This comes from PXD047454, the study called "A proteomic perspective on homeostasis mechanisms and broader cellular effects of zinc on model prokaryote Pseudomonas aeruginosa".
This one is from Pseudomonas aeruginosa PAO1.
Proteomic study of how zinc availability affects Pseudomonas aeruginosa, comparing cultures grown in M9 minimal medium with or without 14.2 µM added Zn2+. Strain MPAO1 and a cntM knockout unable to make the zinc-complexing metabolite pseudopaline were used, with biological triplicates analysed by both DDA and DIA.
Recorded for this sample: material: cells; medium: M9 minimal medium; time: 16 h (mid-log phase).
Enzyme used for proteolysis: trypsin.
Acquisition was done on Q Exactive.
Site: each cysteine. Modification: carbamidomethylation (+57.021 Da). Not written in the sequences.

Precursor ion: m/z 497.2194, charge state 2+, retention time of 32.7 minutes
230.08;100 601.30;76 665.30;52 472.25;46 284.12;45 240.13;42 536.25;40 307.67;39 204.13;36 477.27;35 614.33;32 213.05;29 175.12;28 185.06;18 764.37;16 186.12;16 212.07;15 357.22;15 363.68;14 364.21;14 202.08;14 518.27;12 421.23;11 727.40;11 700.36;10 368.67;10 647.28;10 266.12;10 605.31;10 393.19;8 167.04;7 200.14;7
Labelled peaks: 175.12 -> y1, 421.23 -> y3, 536.25 -> y4, 665.30 -> y5, 764.37 -> y6, 230.08 -> b2, 357.22 -> y3-CH4SO, 472.25 -> y4-CH4SO, 601.30 -> y5-CH4SO, 647.28 -> y5-H2O, 212.07 -> b2-H2O, 213.05 -> b2-NH3, 202.08 -> a2
Best match: DNVEDM[+15.9949]VR
Certainty: 99%
PTMs: oxidation on M6; Formula: C38H64N12O17S; Monoisotopic mass: 992.4233 Da; Bond coverage: 5 of 7; Order not shown by the fragments: D1-N2, M6-V7